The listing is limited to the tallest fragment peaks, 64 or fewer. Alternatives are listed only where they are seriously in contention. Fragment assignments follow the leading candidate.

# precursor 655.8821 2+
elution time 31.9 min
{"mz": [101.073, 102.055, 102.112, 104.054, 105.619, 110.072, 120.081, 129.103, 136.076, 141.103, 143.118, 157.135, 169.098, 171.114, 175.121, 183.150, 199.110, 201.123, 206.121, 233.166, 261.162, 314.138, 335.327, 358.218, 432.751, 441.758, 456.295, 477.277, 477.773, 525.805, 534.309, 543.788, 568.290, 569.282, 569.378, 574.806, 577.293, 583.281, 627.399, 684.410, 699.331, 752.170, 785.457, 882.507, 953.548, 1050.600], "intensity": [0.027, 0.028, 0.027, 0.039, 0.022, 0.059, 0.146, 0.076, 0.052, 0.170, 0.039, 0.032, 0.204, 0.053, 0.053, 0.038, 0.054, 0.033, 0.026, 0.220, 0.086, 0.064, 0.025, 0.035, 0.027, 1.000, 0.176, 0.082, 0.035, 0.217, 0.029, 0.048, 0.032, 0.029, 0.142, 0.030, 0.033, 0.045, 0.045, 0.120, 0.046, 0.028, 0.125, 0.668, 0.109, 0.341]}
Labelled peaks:
immonium F	120.081
internal PA-CO	141.103
internal PA	169.098
internal PT-CO	171.114
y1	175.121
internal PT	199.110
a2	233.166
b2	261.162
internal PTD	314.138
b3	358.218
y8-H2O++	432.751
y8++	441.758
y4	456.295
y9++	477.277
y10++	525.805
y5	569.378
y6	684.410
y7	785.457
y8	882.507
y9	953.548
y10	1050.600
Best candidate: FLPAPTDIPAIR
Certainty: 99%
Modified residues: none
Chemical formula: C62H99N15O16
Theoretical neutral mass: 1309.7394 Da
Bonds covered: 8 of 11
Protein: Elongation factor G (fusA, A0A1M6LYS9)
Location: 277-288
Observed mass: 1309.750 Da
Specificity: one end was not made by the enzyme
Order not shown by the fragments: F1-L2, P9-I11

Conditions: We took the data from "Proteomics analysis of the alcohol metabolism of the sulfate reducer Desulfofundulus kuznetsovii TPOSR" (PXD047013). Material from Desulfofundulus sp. TPOSR was analysed. Experimental condition: strain: TPOSR (DSM 110707); genome: GCF_011393055.1; material: cells; treatment: methanol (20 mM) as electron donor; time: mid-exponential phase. Protease used: trypsin. The fragmentation method was HCD, and the measurements were made on Orbitrap Exploris 480.